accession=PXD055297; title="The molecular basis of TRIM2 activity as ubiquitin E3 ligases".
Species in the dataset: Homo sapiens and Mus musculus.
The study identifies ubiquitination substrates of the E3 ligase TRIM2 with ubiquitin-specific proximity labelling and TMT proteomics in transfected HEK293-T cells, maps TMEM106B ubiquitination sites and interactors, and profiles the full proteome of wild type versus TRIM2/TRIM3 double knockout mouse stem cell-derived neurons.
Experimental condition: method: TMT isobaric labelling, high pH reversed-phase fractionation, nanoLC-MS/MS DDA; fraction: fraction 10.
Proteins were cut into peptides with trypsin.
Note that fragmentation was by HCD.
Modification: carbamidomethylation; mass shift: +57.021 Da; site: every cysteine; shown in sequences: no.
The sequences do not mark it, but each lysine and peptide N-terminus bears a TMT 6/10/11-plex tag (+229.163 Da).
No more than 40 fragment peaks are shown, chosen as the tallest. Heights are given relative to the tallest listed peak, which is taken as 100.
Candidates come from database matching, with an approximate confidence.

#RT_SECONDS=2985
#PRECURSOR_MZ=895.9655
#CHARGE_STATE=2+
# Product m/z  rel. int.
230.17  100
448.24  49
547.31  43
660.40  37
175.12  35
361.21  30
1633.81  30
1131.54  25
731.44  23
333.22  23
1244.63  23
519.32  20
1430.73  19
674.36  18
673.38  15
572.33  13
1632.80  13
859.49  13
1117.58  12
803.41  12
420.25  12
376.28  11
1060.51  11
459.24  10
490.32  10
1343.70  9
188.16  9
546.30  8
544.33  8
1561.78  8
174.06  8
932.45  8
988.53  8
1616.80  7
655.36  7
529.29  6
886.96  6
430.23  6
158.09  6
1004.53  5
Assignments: 158.09 = y1-NH3; 175.12 = y1; 230.17 = cleaved tag; 333.22 = a1; 361.21 = b1; 420.25 = a2; 430.23 = b2-H2O; 448.24 = b2; 519.32 = a3; 529.29 = b3-H2O; 546.30 = y6; 547.31 = b3; 660.40 = b4; 674.36 = y7; 731.44 = b5; 803.41 = y8; 859.49 = b6; 886.96 = precursor-H2O++; 932.45 = y9; 988.53 = b7; 1060.51 = y10; 1117.58 = b8; 1131.54 = y11; 1244.63 = y12; 1343.70 = y13; 1430.73 = y14; 1616.80 = b14
Candidate: MSVLAQEEQGGSAVR
Estimated probability: 0.99
Modifications: only the fixed ones; Elemental formula: C71[13C]4H128N21[15N]O26S; Precursor error: -1.7 ppm; Explained intensity: 79%; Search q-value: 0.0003